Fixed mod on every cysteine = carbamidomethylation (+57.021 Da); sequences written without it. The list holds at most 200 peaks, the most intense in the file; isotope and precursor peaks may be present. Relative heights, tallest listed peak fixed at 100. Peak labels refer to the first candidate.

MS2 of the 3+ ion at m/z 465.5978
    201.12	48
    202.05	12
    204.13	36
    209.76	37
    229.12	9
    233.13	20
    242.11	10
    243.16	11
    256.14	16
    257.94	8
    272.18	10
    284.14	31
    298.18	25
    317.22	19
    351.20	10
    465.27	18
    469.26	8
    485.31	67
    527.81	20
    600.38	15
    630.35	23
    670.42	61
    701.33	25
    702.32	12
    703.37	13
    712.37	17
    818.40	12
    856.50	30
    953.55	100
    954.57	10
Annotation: 204.13 [y2], 317.22 [y3], 485.31 [y5], 243.16 [y5²⁺], 670.42 [y7], 856.50 [y8], 953.55 [y9], 527.81 [y10²⁺], 242.11 [b3], 201.12 [int(VT)], 256.14 [int(PW-CO)], 284.14 [int(PW)], 298.18 [int(PVT)], 469.26 [int(PWGK)], 954.57 [y9 13C]
Ranked matches:
  SGPVTPWGKPALGK [secure, 99%]
Modified residues: none | Precursor mass error: -0.2 ppm | Matched intensity: 67% | Backbone bonds with an ion: 8 of 13 | Measured neutral mass: 1393.772 Da

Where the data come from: The study's record names Synechococcus sp. and Picosynechococcus sp. PCC 7002. Proteins were subjected to digestion with trypsin. Measured on Q Exactive HF-X. The peak lists were processed by MaxQuant, which moves fragments of known charge to their 1+ m/z.